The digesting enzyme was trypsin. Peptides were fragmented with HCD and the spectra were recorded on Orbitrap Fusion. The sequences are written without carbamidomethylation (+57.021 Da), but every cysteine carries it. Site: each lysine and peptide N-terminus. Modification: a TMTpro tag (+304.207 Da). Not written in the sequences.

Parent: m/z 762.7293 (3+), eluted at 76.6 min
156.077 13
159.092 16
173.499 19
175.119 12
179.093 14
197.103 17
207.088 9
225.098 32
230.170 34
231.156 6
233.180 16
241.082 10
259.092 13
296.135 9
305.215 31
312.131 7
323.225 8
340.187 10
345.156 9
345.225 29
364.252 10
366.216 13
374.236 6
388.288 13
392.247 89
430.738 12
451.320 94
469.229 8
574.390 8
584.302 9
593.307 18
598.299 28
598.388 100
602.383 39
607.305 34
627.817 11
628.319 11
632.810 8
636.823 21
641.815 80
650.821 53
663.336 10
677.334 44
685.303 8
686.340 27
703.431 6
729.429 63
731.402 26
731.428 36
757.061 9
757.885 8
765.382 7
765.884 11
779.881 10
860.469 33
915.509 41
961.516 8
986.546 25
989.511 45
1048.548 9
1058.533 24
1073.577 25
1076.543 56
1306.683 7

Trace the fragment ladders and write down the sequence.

The 3+ precursor at m/z 762.7293 corresponds to a neutral mass of 2285.166 Da.

y series, reading in from the C-terminus, initial value water plus a proton (19.018):
y1 451.320: +432.302 = K(+304.21)
y2 598.388: +147.068 = F
y3 729.429: +131.041 = M
y4 915.509: +186.080 = W
y5 986.546: +71.037 = A
y6 1073.577: +87.031 = S
The whole peptide (MH+) lies 1212.60 above the last y ion, matching a gap, not read here

We read the b series from the N-terminus, starting from a proton (1.007):
b1 392.247: +391.240 = S with the terminal +304.21
b3 602.383: +210.136 = possibly L/I + P (order not shown)
b4 731.428: +129.045 = E
b5 860.469: +129.041 = E
b6 989.511: +129.042 = E
b7 1076.543: +87.032 = S

Joining the ladders at b 1076.543 and y 1073.577: 137.06 = H

The steps fix S[210.136]EEESHSAWMFK, where a mass stands for residues that they leave open.

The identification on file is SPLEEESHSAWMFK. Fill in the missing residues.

PL weighs 210.137, for the gap of 210.136.
Its calculated mass is 2285.165 Da, and the precursor gives 2285.166.

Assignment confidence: 99%
Annotated peaks:
- 451.320: y1
- 598.388: y2
- 729.429: y3
- 915.509: y4
- 986.546: y5
- 1073.577: y6
- 392.247: b1
- 602.383: b3
- 731.428: b4
- 860.469: b5
- 989.511: b6
- 1076.543: b7
- 607.305: b8(2+)
- 650.821: b9(2+)
- 686.340: b10(2+)
- 1058.533: b7-H2O
- 598.299: b8-H2O(2+)
- 641.815: b9-H2O(2+)
- 677.334: b10-H2O(2+)
- 364.252: a1
- 574.390: a3
- 703.431: a4
- 961.516: a6
- 1048.548: a7
- 757.061: parent-NH3(3+)
- 197.103: int(SH-CO)
- 207.088: int(SH-H2O)
- 225.098: int(SH)
- 241.082: int(EE-H2O)
- 259.092: int(EE)
- 296.135: int(HSA)
- 312.131: int(SHS)
- 340.187: int(PLE)
- 345.156: int(SAW)
- 469.229: int(PLEE)
- 685.303: int(PLEEES)
- 159.092: W immonium
- 305.215: tag ion